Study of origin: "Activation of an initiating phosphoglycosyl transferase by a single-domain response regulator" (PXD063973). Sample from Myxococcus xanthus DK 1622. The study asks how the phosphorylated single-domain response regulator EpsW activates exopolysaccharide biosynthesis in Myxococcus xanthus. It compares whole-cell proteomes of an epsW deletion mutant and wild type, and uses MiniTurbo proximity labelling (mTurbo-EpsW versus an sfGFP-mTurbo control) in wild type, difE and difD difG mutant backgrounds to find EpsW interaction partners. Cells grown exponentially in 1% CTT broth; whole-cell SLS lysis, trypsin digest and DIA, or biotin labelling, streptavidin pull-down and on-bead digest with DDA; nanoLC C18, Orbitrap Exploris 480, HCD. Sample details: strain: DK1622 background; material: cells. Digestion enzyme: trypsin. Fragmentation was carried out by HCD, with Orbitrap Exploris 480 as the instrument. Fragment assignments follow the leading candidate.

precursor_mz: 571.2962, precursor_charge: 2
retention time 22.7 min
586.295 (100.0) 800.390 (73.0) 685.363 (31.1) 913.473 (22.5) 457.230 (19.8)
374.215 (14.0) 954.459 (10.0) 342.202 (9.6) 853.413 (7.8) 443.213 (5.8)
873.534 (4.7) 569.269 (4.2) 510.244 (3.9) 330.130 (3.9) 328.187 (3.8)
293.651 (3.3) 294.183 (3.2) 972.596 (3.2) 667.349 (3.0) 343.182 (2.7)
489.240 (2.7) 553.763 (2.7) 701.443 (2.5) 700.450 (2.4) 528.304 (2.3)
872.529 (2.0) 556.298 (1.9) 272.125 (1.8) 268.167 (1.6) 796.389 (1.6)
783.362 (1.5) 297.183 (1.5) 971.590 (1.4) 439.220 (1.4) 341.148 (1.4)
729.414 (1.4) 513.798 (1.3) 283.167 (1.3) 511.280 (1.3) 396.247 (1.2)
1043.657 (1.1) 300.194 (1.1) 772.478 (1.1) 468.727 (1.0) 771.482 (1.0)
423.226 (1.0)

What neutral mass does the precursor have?
1140.578 Da, the result of (m/z minus 1.00728) times 2.

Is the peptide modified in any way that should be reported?
Nope.

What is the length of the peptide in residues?
10 residues long.

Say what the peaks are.
374.22 is y3, 489.24 is y4, 586.30 is y5, 293.65 is y5 2+, 685.36 is y6, 343.18 is y6 2+, 800.39 is y7, 913.47 is y8, 342.20 is b3, 457.23 is b4, 556.30 is b5, 569.27 is y5-NH3, 667.35 is y6-H2O, 783.36 is y7-NH3, 439.22 is b4-H2O, 528.30 is a5, 328.19 is internal IDV, 341.15 is internal PDQ

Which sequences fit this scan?
DLIDVPDQAR
How sure: confident
Close rivals: none
Probable co-eluting peptide: STTGELMEFK [z=2] - 294.18 is y2, 423.23 is y3, 796.39 is y6, 853.41 is y7, 954.46 is y8